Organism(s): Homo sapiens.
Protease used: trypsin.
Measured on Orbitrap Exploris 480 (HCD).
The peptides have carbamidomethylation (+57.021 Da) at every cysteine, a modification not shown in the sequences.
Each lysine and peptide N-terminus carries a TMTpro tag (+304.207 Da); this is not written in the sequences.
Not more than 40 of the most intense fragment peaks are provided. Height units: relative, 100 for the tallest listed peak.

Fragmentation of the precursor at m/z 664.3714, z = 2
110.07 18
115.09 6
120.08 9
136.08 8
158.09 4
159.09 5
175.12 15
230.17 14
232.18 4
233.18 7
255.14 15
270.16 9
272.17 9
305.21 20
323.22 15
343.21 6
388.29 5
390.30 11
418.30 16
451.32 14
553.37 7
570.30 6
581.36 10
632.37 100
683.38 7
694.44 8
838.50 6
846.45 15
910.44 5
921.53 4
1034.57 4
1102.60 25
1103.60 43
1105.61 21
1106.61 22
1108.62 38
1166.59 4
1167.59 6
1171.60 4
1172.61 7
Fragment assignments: imm. Y = 136.08, y1-NH3 = 158.09, y1 = 175.12, y2-NH3 = 255.14, y2 = 272.17, tag ion = 305.21, y3 = 343.21, a1 = 390.30, b1 = 418.30, a2 = 553.37, y6-CH4SO = 570.30, b2 = 581.36, precursor-CH4SO(2+) = 632.37, y7-CH4SO = 683.38, b3 = 694.44, b5 = 838.50, y8-CH4SO = 846.45, y8 = 910.44, b6-CH4SO = 921.53
Candidates:
1. IYISGM[Oxidation]APR | very strong
Modified residues: oxidation on M6
Elemental formula: C53[13C]7H99N13[15N]2O16S
Error: -0.6 ppm
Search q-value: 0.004
From protein: Vitronectin (VTN, P04004)
Protein's organism: Homo sapiens
Observed mass: 1326.728 Da
Order taken from the database: S4-G5